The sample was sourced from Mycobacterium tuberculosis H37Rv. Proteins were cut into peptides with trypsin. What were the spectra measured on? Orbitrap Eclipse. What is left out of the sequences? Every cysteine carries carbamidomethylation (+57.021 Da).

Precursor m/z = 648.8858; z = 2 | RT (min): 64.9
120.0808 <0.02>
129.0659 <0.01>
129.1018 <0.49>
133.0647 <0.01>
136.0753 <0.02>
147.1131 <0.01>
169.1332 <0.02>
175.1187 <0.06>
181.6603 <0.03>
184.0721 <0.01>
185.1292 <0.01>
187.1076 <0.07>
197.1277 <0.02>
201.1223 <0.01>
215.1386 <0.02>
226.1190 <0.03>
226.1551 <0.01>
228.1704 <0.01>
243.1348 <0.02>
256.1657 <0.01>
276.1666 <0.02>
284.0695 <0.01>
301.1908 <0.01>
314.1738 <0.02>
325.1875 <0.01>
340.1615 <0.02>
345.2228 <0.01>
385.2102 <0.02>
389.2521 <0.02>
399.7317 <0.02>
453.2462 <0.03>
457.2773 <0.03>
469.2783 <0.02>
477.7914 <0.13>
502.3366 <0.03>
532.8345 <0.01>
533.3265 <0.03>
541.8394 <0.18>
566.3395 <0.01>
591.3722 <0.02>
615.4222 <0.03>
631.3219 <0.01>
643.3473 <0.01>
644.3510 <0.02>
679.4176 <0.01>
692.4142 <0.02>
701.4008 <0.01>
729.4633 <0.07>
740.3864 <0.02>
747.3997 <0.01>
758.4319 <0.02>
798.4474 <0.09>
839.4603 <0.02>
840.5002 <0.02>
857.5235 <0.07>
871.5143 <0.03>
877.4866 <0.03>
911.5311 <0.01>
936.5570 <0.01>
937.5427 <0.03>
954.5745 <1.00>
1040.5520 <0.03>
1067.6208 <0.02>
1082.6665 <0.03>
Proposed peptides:
  DVKPQNILITR, probability 0.99
Elemental formula: C57H101N17O17
Monoisotopic mass: 1295.7561 Da
Matched intensity: 63%
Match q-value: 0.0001
From protein: Serine/threonine-protein kinase PknH (pknH, P9WI71)
Position in protein: 139-149
Organism: Mycobacterium tuberculosis
Ions assigned: 175.1187 y1 +R; 276.1666 y2 +T; 389.2521 y3 +I; 502.3366 y4 +L; 615.4222 y5 +I; 729.4633 y6 +N; 857.5235 y7 +Q; 954.5745 y8 +P; 477.7914 y8++; 1082.6665 y9 +K; 541.8394 y9++; 591.3722 y10++ +V; 840.5002 y7-NH3; 936.5570 y8-H2O; 937.5427 y8-NH3; 469.2783 y8-NH3++; 532.8345 y9-H2O++; 533.3265 y9-NH3++; 325.1875 b3-H2O; 187.1076 a2; 197.1277 internal-IT-H2O; 215.1386 internal-IT; 226.1190 internal-PQ; 226.1551 internal-KP; 228.1704 internal-VK; 340.1615 internal-PQN; 453.2462 internal-PQNI; 679.4176 internal-PQNILI